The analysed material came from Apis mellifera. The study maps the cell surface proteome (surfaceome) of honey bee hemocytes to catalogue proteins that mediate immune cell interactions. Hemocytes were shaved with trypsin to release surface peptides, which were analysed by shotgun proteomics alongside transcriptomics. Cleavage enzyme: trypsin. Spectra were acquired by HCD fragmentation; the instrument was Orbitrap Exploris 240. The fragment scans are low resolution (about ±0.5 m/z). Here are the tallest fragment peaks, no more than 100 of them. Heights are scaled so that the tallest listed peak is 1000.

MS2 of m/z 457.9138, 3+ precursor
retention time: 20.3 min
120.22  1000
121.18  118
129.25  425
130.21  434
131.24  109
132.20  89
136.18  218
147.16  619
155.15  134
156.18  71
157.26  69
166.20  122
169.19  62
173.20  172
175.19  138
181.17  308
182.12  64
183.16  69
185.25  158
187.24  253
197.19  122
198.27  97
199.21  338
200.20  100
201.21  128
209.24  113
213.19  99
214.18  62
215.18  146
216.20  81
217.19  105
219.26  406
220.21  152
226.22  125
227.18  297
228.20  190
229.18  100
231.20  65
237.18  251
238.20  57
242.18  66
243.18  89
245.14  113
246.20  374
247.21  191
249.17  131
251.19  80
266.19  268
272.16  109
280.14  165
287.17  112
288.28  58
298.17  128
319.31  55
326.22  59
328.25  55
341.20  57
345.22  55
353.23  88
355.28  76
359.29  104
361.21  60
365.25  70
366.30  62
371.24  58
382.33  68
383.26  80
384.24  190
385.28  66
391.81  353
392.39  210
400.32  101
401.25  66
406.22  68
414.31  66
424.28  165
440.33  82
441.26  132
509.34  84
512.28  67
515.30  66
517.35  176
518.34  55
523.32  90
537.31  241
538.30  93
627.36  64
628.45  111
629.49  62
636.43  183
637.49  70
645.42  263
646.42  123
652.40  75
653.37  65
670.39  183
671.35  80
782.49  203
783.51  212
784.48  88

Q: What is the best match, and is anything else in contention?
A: {"EDVFVHQSAIVK": "near certain"}

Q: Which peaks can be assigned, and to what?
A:
120.22 Imm-F
147.16 y1
246.20 y2
391.81 y7++
645.42 y6
782.49 y7
517.35 y5
441.26 y8++
646.42 y6 isotope
245.14 b2
359.29 y3
627.36 y6-H2O
326.22 b3-H2O
518.34 y5 isotope

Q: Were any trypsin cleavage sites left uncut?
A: Zero missed sites.

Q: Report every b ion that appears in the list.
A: b2.

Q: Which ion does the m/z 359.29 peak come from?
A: The peak at m/z 359.29 is y3: the last 3 residues (IVK), charge 1+.

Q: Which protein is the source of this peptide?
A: Y-box factor homolog isoform X1 (409854, A0A7M7R674), residues 47 to 58.